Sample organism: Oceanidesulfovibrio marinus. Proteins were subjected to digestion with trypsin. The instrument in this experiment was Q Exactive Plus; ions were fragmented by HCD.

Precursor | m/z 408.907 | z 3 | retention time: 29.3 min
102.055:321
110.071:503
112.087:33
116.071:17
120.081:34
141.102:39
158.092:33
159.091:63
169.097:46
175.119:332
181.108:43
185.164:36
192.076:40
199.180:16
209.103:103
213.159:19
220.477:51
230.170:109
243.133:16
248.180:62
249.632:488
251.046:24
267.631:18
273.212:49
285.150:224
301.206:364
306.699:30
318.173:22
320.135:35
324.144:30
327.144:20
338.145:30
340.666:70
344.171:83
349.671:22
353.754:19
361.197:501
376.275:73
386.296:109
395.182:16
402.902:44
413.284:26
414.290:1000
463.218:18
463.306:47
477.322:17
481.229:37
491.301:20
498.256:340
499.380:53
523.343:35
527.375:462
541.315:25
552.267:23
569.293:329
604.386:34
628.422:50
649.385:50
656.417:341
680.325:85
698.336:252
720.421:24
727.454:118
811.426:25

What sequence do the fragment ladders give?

The neutral mass calculated from the precursor m/z 408.907 and charge 3+ is 1223.699 Da.

The y series is read from the C-terminus and starts from water plus a proton (19.018):
y1 175.119: +156.101 = R
y2 361.197: +186.078 = W
y3 498.256: +137.059 = H
y4 569.293: +71.037 = A
y5 698.336: +129.043 = E
y6 811.426: +113.090 = L/I
The whole peptide (MH+) lies 413.28 above the last y ion, matching a gap, perhaps A + L/I, after taking off the terminal +229.16

Reading from the N-terminal end, the b series starts at a proton (1.007):
b1 301.206: +300.199 = A with the terminal +229.16
b2 414.290: +113.084 = L/I
b3 527.375: +113.085 = L/I
b4 656.417: +129.042 = E
b5 727.454: +71.037 = A
The last b ion falls 479.24 short of MH+ minus water, which corresponds to a gap of unknown composition

Peptide matched to the spectrum: (tmt)-ALIEAHWR, computed mass 1223.698 Da. Telling L from I takes more than these masses.

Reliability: 0.99
Interpreted peaks: 102.06 immonium E, 110.07 immonium H, 112.09 immonium R-NH3, 158.09 y(1)-NH3, 159.09 immonium W, 175.12 y(1), 181.11 internal AH-CO, 209.10 internal AH, 230.17 intact tag, 243.13 internal IE, 249.63 y(3) 2+, 273.21 a(1), 285.15 y(4) 2+, 301.21 b(1), 320.14 internal EAH-H2O, 324.14 internal HW, 338.15 internal EAH, 340.67 y(5)-H2O 2+, 344.17 y(2)-NH3, 349.67 y(5) 2+, 361.20 y(2), 386.30 a(2), 395.18 internal AHW, 402.90 parent-H2O 3+, 414.29 b(2), 481.23 y(3)-NH3, 498.26 y(3), 499.38 a(3), 527.38 b(3), 552.27 y(4)-NH3, 569.29 y(4), 628.42 a(4), 656.42 b(4), 680.33 y(5)-H2O, 698.34 y(5), 727.45 b(5), 811.43 y(6)